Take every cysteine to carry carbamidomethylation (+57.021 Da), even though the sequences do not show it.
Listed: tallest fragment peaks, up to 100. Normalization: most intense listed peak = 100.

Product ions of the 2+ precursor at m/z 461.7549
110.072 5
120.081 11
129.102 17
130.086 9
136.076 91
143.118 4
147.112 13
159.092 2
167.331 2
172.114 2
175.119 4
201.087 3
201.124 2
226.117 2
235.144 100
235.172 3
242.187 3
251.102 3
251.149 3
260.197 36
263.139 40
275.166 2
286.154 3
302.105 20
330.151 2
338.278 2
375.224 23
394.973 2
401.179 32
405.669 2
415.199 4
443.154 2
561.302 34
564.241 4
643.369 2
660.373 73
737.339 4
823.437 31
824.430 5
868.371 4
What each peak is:
mz,ion
147.112,y1+
260.197,y2+
375.224,y3+
561.302,y4+
660.373,y5+
823.437,y6+
263.139,b2+
129.102,y1-H2O+
130.086,y1-NH3+
242.187,y2-H2O+
235.144,a2+
286.154,VW internal
401.179,VWD internal
415.199,WDL internal
564.241,YVWD internal
136.076,imm. Y
159.092,imm. W
Peptide call: VYVWDLK
P(correct): 0.99
Close rivals: none found
Modified residues: none
Formula: C46H67N9O11
Explained intensity: 85%
Bonds covered: 6 of 6
Observed mass: 921.495 Da

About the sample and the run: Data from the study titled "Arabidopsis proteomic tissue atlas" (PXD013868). The specimen is from Arabidopsis thaliana. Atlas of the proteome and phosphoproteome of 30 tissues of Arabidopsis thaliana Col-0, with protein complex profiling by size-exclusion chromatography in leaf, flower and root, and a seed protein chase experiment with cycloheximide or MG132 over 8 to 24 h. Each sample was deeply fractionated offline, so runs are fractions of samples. The sample: strain: Columbia-0; genotype: wild type. Cleaved with trypsin. Acquisition details: instrument Q Exactive HF, fragmentation HCD.